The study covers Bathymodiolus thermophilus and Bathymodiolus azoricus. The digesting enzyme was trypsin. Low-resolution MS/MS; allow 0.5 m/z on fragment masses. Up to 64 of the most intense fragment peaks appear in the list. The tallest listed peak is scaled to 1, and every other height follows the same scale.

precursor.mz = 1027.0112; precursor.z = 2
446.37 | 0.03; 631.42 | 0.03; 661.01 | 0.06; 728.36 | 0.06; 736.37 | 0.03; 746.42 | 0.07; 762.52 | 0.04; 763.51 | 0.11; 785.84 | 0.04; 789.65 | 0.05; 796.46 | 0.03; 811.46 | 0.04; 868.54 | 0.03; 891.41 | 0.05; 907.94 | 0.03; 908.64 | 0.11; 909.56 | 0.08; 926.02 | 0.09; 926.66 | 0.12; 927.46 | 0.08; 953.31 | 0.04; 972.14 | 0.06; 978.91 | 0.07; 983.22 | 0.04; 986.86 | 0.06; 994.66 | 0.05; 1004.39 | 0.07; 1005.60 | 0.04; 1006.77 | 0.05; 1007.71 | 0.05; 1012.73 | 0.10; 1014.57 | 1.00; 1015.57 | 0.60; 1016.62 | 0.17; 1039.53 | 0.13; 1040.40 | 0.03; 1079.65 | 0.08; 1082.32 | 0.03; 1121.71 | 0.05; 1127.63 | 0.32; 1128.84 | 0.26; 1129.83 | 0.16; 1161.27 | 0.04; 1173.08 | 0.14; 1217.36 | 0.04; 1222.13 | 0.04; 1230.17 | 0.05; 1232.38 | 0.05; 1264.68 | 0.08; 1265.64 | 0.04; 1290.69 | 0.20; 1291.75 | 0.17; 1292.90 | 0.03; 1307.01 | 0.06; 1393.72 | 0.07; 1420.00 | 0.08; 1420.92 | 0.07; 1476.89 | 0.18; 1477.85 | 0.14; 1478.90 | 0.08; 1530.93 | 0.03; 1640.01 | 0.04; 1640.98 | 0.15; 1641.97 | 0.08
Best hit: ANDIYGEYLPQETLDAIK
P(correct): 0.99
Close rivals: none
Mods: none
Theoretical neutral mass: 2052.0052 Da
Mass error: +1.3 ppm
Intensity explained: 56%
Observed mass: 2052.008 Da
Order not fixed by the main ion series: A1-I4, P10-Q11, T13-L14, D15-K18
Labelled peaks: 446.37 y4, 789.65 y7, 1014.57 y9, 1127.63 y10, 1290.69 y11, 1420.00 y12, 1476.89 y13, 1640.01 y14, 763.51 b7, 926.66 b8, 1039.53 b9, 1264.68 b11, 1393.72 b12, 746.42 b7-17, 908.64 b8-18, 1015.57 y9 M+1, 1040.40 b9 M+1, 1265.64 b11 M+1, 1291.75 y11 M+1, 1420.92 y12 M+1, 1477.85 y13 M+1